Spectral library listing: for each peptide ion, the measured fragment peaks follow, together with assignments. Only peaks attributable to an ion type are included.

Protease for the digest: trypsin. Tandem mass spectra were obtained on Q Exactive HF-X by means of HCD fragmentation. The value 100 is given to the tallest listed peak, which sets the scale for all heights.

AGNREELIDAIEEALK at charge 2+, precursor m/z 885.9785
BEGIN PEAKS
129.104:67 "y1-H2O";
130.088:43 "y1-NH3";
147.115:100 "y1";
242.190:14 "y2-H2O";
243.137:14 "internal-EL";
259.096:28 "internal-EE";
260.201:87 "y2";
330.133:27 "internal-EEA";
331.239:76 "y3";
372.183:14 "internal-EEL";
460.283:54 "y4";
499.755:25 "b9^2+";
535.275:81 "b10^2+";
589.328:37 "y5";
591.817:34 "b11^2+";
656.342:50 "b12^2+";
657.303:22 "b6";
720.862:59 "b13^2+";
756.383:23 "b14^2+";
770.395:16 "b7";
773.451:56 "y7";
876.975:21 "precursor-H2O^2+";
877.466:31 "precursor-NH3^2+";
883.479:51 "b8";
888.479:25 "y8";
998.504:93 "b9";
1069.543:66 "b10";
1182.627:67 "b11";
1311.673:38 "b12";
1440.714:39 "b13";
1511.754:58 "b14";
1624.833:42 "b15"
END PEAKS
How sure: near certain, 99%